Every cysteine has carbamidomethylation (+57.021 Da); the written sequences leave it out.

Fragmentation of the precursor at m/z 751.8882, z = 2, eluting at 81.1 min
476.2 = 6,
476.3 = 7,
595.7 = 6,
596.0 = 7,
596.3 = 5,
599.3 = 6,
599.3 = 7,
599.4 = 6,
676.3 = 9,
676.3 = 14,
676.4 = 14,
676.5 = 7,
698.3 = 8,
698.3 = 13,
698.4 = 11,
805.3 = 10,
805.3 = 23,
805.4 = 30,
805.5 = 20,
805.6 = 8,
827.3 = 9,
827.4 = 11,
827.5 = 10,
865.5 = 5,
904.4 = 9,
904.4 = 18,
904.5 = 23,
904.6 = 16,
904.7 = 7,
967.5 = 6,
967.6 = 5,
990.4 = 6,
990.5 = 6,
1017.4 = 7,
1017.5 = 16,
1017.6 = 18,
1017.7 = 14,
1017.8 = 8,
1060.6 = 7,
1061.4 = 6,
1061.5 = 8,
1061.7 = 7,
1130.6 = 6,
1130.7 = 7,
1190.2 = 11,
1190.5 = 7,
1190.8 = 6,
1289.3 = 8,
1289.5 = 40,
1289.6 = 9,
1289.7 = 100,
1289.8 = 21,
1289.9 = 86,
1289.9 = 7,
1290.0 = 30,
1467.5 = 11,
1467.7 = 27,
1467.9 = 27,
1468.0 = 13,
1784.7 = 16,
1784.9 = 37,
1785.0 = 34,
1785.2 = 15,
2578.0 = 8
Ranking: {"ADGEILVESIDSVR": 0.90}
Modifications: none | Calculated monoisotopic mass: 1501.7624 Da | Precursor mass error: -0.4 ppm | Intensity explained: 13% | Source protein: ribose-phosphate diphosphokinase (prs, A0AAE2EI75) | Measured neutral mass: 1501.762 Da | Specificity: one end was not made by the enzyme
Peak assignments:
- 476.3: y4
- 676.3: y6
- 805.4: y7
- 904.5: y8
- 1017.6: y9
- 1130.7: y10
- 599.3: b6
- 698.3: b7
- 827.4: b8

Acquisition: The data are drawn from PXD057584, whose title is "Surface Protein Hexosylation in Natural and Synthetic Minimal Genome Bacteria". Organisms in this study: Mycoplasmoides genitalium G37 and Mycoplasma mycoides subsp. capri str. GM12. Stationary-phase cells grown in SP4 with maltose, PBS-washed, osmotically lysed, membranes pelleted at 36,000 x g; Rapigest, reduction/alkylation, trypsin/Lys-C digest, C18 cleanup; nanoLC C18 on Orbitrap Velos Pro, top-18 CID DDA. Peptides were produced with trypsin as the protease. The instrument in this experiment was LTQ Orbitrap Velos Pro. Low-resolution MS/MS; allow 0.5 m/z on fragment masses.